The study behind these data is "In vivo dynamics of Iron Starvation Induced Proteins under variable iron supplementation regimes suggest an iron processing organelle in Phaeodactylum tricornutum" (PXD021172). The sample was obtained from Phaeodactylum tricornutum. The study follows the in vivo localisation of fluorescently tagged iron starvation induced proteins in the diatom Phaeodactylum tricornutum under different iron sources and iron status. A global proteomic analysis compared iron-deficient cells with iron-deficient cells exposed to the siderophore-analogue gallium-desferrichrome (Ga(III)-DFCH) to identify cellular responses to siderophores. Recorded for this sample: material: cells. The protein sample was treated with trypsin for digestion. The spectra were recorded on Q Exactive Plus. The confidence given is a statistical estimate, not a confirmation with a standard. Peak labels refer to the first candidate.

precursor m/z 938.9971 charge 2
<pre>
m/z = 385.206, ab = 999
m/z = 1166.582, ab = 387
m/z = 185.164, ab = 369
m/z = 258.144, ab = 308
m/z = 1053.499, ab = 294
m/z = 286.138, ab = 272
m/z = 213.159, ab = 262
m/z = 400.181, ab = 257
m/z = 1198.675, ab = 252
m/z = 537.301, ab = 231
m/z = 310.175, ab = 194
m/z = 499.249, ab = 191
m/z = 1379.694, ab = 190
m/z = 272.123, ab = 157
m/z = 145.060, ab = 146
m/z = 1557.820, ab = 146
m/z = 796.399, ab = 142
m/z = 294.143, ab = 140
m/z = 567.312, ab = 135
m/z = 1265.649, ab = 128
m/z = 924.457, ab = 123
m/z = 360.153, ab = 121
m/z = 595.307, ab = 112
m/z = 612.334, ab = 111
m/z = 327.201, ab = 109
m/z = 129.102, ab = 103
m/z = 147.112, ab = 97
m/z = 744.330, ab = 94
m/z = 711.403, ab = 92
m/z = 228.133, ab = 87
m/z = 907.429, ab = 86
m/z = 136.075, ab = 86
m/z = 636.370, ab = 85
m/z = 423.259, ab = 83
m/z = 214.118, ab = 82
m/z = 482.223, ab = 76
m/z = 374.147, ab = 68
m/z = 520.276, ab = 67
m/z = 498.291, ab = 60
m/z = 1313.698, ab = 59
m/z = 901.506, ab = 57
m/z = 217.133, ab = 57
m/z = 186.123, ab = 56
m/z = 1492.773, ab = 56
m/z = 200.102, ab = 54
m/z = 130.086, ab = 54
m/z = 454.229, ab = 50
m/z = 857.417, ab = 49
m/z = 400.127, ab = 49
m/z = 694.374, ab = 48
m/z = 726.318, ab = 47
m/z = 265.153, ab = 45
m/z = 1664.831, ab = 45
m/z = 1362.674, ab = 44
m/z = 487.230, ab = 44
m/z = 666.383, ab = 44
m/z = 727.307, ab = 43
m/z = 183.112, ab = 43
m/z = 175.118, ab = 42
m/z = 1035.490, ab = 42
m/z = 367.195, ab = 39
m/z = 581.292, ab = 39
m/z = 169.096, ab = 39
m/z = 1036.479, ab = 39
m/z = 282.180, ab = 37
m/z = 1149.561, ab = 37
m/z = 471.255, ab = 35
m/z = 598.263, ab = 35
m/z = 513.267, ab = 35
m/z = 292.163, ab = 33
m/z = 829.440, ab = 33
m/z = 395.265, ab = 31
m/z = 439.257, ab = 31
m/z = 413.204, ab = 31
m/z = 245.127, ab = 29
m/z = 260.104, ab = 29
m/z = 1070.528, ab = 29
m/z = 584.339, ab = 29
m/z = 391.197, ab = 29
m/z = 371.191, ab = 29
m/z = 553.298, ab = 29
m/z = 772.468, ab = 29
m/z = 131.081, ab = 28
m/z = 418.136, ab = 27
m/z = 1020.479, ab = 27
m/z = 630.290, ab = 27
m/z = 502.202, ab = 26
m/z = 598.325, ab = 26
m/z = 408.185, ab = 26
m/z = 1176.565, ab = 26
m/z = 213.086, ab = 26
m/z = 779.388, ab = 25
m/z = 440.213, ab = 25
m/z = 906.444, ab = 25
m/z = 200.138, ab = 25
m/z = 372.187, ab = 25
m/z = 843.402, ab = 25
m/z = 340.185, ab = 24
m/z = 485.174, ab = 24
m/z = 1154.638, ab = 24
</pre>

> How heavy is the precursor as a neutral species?
That works out to 1875.980 Da: (m/z − 1.00728) × 2.

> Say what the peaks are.
y(1)-18 at 129.10, y(1)-17 at 130.09, immonium Y at 136.08, y(1) at 147.11, a(2) at 185.16, int. NV-28 at 186.12, int. LN-28 at 200.14, b(2) at 213.16, int. NV at 214.12, int. LN at 228.13, int. D[+57.0215]L-28 at 258.14, int. C[+57.0215]V at 260.10, int. VD[+57.0215] at 272.12, int. D[+57.0215]L at 286.14, y(2)-18 at 292.16, y(2) at 310.18, int. LNV at 327.20, b(3)-18 at 367.20, int. IEQ at 371.19, int. C[+57.0215]VN at 374.15, b(3) at 385.21, int. NLY at 391.20, int. EQC[+57.0215]-18 at 400.13, int. D[+57.0215]LN at 400.18, int. EQC[+57.0215] at 418.14, y(3) at 423.26, int. C[+57.0215]VNL at 487.23, b(4) at 498.29, int. VD[+57.0215]LN at 499.25, y(4)-17 at 520.28, y(4) at 537.30, a(5) at 584.34, b(5)-17 at 595.31, b(5) at 612.33, y(5) at 636.37, b(6)-17 at 694.37, b(6) at 711.40, y(6) at 796.40, y(7)-17 at 907.43, y(7) at 924.46, y(8)-18 at 1035.49, y(8)-17 at 1036.48, y(8) at 1053.50, y(9)-17 at 1149.56, y(9) at 1166.58, y(10) at 1265.65, y(11)-17 at 1362.67, y(11) at 1379.69, y(12) at 1492.77, y(13) at 1664.83

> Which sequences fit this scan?
LVD[+57.0215]LNVIEQC[+57.0215]VNLYK
Reliability: 90%

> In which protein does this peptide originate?
Carbonic anhydrase (CA, Q945G8), residues 203 to 217.